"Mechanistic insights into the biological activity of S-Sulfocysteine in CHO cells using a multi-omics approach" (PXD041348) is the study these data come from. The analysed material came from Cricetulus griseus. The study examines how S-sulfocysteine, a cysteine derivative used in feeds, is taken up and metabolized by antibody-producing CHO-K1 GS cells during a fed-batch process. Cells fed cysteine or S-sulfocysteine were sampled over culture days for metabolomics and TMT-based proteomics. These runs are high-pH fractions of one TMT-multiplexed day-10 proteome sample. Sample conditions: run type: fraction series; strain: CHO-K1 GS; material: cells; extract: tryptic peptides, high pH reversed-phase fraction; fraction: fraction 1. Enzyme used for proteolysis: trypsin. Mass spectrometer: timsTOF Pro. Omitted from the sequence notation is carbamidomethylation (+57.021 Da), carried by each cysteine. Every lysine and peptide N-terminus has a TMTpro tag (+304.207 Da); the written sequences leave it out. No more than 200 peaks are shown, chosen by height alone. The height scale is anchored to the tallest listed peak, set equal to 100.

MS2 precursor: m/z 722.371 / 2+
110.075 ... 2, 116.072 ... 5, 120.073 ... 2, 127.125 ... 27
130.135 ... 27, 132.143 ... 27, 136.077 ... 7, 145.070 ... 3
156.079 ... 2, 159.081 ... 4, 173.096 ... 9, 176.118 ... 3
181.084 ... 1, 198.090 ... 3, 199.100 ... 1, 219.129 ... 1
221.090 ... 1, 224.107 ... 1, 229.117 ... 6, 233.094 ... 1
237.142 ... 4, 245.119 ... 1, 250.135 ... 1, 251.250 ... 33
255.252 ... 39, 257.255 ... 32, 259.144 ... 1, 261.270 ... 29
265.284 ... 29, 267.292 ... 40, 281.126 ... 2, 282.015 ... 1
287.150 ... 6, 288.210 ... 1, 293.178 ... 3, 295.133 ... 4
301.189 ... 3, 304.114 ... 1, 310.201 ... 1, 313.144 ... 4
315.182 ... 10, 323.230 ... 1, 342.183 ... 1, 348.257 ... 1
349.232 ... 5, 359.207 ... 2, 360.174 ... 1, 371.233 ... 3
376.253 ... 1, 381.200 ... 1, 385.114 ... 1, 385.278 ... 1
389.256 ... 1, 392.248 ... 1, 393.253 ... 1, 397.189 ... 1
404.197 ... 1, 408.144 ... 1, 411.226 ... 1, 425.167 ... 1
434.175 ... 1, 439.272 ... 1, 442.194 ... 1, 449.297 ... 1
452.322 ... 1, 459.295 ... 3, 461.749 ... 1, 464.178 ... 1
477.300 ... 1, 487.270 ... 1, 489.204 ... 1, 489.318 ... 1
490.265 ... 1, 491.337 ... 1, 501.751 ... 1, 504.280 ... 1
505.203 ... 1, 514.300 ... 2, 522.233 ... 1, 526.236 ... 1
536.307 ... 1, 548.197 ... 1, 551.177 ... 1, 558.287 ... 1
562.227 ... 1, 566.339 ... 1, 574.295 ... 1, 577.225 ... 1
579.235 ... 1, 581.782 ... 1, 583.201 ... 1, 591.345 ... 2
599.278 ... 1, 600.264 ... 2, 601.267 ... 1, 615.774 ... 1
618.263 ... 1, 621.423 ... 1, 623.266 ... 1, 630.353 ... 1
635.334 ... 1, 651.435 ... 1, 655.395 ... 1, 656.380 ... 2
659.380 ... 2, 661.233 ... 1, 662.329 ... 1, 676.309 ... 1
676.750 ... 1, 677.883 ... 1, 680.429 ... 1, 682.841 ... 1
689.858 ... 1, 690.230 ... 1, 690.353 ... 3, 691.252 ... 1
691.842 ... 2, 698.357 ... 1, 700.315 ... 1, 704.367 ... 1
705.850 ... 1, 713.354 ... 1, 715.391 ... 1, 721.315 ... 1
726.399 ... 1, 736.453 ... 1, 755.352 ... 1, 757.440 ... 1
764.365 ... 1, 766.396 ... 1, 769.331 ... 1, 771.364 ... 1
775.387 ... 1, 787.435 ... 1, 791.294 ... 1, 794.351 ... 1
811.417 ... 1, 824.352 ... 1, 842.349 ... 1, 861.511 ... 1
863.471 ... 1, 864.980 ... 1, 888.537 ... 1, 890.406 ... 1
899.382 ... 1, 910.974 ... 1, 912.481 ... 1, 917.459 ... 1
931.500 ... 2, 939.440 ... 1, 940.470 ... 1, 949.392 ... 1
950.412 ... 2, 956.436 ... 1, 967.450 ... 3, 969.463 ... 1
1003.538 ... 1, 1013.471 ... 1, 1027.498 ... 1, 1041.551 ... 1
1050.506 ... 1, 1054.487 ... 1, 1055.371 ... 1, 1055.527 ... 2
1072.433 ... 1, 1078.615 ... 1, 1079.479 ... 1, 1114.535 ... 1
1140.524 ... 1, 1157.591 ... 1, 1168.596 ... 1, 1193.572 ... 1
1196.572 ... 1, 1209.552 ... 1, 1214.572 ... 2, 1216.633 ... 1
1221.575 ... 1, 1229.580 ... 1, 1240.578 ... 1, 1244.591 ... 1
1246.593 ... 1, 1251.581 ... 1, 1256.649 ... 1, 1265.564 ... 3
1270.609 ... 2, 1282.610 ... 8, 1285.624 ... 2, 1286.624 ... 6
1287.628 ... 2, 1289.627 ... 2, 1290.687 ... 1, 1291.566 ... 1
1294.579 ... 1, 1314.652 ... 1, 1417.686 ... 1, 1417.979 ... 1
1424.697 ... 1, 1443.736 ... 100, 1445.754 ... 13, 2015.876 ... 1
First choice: ATNYGEDLTR
How sure: 0.55
Interpreted peaks: 127.125 is reporter, 130.135 is reporter, 132.143 is reporter, 136.077 is Y immonium, 259.144 is y2-NH3, 348.257 is a1, 376.253 is b1, 389.256 is y3, 449.297 is a2, 459.295 is b2-H2O, 477.300 is b2, 504.280 is y4, 526.236 is y9-NH3++, 591.345 is b3, 690.353 is y6, 811.417 is b5, 912.481 is a6, 940.470 is b6, 950.412 is y8-NH3, 967.450 is y8, 1168.596 is b8, 1443.736 is precursor